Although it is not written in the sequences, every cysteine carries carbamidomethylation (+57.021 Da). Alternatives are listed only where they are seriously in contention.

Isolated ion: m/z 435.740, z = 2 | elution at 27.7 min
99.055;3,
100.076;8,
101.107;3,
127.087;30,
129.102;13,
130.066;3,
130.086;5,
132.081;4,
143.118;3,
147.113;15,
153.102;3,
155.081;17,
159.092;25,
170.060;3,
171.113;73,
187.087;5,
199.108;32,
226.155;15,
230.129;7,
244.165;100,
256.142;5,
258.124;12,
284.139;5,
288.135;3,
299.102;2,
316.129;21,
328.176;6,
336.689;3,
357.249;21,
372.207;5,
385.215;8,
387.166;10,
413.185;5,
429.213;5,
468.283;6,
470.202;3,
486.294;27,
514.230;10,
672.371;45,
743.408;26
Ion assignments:
mz,ion
147.113,y1
244.165,y2
357.249,y3
486.294,y4
672.371,y5
336.689,y5++
743.408,y6
372.207,y6++
199.108,b2
514.230,b4
129.102,y1-H2O
130.086,y1-NH3
226.155,y2-H2O
468.283,y4-H2O
328.176,y5-NH3++
100.076,a1
171.113,a2
230.129,internal AW-CO
258.124,internal AW
288.135,internal WE-CO
316.129,internal WE
387.166,internal AWE
429.213,internal WEL
101.107,immonium K
159.092,immonium W
Proposed sequence: (+26)-TAWELPK
Match confidence: 80%
Precursor neutral mass: 869.465 Da

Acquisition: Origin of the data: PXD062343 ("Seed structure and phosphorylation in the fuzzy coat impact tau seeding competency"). Source species: Homo sapiens. Sample details: treatment: SAPK4 (MAPK13) kinase. Cleaved with trypsin. The mass spectrometer used was Orbitrap Exploris 480, with HCD as the fragmentation method.